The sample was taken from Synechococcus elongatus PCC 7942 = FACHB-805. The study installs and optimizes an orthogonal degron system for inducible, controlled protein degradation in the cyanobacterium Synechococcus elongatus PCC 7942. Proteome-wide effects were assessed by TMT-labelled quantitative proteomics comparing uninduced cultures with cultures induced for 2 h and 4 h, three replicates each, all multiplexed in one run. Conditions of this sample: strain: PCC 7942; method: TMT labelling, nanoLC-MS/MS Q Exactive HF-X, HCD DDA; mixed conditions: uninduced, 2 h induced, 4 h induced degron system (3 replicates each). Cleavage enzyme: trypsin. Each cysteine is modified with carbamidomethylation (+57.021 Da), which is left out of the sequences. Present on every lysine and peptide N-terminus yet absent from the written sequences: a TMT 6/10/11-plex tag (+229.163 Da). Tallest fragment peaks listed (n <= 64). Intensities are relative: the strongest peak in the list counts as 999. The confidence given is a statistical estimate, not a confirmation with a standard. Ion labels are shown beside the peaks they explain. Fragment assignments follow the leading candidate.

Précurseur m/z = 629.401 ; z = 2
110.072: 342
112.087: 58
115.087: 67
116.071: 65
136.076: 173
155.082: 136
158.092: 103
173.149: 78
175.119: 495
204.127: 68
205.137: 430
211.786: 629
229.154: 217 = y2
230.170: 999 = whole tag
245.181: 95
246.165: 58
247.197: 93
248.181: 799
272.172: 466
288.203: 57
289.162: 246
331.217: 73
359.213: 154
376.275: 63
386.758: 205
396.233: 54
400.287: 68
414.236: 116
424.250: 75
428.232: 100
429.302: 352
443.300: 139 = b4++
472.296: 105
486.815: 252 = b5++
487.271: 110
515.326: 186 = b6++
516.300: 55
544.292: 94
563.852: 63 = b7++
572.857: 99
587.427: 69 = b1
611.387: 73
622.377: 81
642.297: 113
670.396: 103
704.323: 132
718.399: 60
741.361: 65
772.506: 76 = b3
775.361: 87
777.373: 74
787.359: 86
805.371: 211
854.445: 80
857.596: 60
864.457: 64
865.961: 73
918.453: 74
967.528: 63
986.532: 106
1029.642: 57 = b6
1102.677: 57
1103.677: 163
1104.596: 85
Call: KQGISGPL [good, 90%]
Modified residues: only the fixed ones | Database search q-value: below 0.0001 | Protein: Cytochrome b6 (petB, Q54711) | Protein positions: 208-215 | Taxon: Synechococcus elongatus | Order taken from the database: Q2-G3